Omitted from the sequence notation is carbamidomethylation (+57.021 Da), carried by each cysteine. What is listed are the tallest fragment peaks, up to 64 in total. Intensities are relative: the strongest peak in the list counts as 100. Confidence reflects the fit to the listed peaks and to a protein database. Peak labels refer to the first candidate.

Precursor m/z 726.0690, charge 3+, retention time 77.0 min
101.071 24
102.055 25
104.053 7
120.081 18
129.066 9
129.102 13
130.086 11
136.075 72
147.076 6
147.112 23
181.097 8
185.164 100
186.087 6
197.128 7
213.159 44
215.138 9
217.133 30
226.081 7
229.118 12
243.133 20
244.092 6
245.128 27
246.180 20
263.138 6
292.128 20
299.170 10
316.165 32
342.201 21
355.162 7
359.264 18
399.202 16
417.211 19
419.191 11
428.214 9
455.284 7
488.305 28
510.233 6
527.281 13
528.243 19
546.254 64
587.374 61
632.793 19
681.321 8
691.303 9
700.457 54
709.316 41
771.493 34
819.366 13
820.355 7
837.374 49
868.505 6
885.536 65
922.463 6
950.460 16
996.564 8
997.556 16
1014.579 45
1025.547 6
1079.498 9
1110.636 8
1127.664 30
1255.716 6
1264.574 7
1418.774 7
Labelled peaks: {"y1": 147.112, "y2": 246.180, "y3": 359.264, "y4": 488.305, "y5": 587.374, "y6": 700.457, "y7": 771.493, "y8": 885.536, "y9": 1014.579, "y10": 1127.664, "y11": 1255.716, "y12": 1418.774, "b2": 213.159, "y1-H2O": 129.102, "y1-NH3": 130.086, "y8-NH3": 868.505, "y9-H2O": 996.564, "y9-NH3": 997.556, "y10-NH3": 1110.636, "a2": 185.164, "NA internal": 186.087, "VP internal": 197.128, "LE-CO internal": 215.138, "PF-CO internal": 217.133, "EN-H2O internal": 226.081, "VE internal": 229.118, "LE internal": 243.133, "EN internal": 244.092, "PF internal": 245.128, "YQ internal": 292.128, "NAI internal": 299.170, "PFA internal": 316.165, "IVE internal": 342.201, "PFAT internal": 417.211, "LENA internal": 428.214, "IVEI internal": 455.284, "PFATE internal": 546.254, "PFATEY internal": 709.316, "immonium Q": 101.071, "immonium E": 102.055, "immonium F": 120.081, "immonium Y": 136.075}
Best match: LVPFATEYQLENAIVEIVK (almost certain)
Elemental formula: C102H162N22O30
Intensity explained: 81%
Cleavages seen: 13 of 18
Protein: Eukaryotic translation initiation factor 3 subunit A (LOC116287107, A0A6P8H2E0)
Protein positions: 458-476
Neutral mass: 2175.185 Da
Stretches of unproven order: L1-V2, P3-E7

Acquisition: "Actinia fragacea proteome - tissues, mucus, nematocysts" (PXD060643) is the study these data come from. Derived from Actinia fragacea. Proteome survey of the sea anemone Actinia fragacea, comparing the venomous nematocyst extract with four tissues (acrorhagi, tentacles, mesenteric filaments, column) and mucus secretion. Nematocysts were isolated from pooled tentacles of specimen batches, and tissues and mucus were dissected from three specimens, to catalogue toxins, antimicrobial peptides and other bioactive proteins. Experimental condition: material: nematocysts; extract: SDT buffer protein extract, trypsin digest. The peptides result from digestion with trypsin. Data were collected on Q Exactive HF.